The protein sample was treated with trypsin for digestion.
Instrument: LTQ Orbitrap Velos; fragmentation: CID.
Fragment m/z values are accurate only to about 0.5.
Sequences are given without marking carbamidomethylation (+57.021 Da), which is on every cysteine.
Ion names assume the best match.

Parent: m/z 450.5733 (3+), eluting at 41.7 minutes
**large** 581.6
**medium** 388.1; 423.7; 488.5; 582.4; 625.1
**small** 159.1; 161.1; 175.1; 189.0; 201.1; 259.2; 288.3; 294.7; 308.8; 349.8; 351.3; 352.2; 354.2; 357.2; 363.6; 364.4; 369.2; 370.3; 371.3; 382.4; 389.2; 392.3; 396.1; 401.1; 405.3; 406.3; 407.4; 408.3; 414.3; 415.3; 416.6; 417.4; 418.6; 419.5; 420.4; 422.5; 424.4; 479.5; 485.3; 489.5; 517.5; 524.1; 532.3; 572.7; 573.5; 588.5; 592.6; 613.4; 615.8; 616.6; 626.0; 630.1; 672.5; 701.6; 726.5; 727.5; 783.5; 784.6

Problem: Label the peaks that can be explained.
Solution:
416.6 → y3
517.5 → y4
616.6 → y5
308.8 → y5(2+)
423.7 → y7(2+)
488.5 → y8(2+)
581.6 → y9(2+)
388.1 → y9(3+)
625.1 → y10(2+)
189.0 → b2
588.5 → b10(2+)
357.2 → b3-H2O
408.3 → b7-H2O(2+)
161.1 → a2

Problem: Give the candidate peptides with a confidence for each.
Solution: TSWETEVTLKR (prob. 99%)

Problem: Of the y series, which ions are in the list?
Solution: y3, y4, y5, y7, y8, y9 and y10.